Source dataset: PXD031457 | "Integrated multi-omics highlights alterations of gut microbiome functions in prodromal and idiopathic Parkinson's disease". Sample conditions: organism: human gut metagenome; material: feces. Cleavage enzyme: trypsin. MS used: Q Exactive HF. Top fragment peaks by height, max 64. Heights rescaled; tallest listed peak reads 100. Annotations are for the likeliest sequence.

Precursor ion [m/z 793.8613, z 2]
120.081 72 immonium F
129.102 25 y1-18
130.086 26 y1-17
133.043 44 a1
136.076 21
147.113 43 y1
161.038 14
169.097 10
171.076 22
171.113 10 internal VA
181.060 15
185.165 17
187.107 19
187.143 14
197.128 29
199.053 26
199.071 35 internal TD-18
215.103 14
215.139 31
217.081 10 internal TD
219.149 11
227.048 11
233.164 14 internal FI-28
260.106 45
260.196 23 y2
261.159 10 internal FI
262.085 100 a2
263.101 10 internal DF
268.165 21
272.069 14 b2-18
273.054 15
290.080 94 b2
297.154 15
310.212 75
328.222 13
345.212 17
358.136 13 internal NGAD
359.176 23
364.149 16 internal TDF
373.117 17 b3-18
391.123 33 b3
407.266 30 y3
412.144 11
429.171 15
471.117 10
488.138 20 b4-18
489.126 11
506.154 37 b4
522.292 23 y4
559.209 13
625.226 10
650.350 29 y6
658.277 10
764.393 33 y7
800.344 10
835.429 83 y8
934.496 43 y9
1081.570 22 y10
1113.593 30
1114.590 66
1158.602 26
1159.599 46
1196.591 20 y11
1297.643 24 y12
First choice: C[Carbamidomethyl]ETDFVANGADFIK
ID confidence: almost certain, 99%
Other candidates: n/a
Molecular formula: C69H103N17O24S; Theoretical neutral mass: 1585.7083 Da; Bonds covered: 11 of 13; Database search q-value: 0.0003